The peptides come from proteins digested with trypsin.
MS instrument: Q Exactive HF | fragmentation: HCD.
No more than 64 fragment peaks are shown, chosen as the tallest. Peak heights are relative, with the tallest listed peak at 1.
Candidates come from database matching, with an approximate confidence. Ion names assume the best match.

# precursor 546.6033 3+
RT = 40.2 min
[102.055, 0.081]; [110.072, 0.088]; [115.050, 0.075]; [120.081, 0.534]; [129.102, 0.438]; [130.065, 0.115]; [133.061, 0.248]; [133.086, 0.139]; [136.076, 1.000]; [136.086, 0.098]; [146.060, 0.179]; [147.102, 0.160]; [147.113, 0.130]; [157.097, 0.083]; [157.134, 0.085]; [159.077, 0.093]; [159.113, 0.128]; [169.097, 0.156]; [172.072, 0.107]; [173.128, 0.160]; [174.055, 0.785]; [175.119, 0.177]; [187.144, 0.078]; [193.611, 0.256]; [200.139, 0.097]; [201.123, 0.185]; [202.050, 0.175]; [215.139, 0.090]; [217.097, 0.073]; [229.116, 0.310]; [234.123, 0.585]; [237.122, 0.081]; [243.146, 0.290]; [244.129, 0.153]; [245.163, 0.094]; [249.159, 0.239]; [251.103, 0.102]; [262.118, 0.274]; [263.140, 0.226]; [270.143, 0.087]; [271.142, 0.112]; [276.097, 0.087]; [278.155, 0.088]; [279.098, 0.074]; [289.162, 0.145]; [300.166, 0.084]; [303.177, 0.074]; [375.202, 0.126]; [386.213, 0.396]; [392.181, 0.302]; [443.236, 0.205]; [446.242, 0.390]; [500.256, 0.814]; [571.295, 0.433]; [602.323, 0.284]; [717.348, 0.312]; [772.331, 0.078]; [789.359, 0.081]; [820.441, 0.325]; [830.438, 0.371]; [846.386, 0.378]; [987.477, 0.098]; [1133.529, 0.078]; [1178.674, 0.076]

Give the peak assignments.
  136.076 Y immonium
  500.256 y6
  571.295 y7
  386.213 y4
  846.386 y9
  229.116 b2
  392.181 b3
  193.611 y4++
  443.236 y5
  201.123 a2
  175.119 y1
  244.129 internal SVG
  289.162 y3
  789.359 y8
  1133.529 y12
  772.331 y8-NH3

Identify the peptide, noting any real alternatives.
IDYITSVGW[+31.9898]AGGPGGR - 90%

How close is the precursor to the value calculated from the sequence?
The error is +2.2 ppm, given a calculated m/z of 546.6021.

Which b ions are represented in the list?
b2 and b3.

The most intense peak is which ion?
The m/z 136.076 peak is Y immonium, meaning the immonium ion of tyrosine.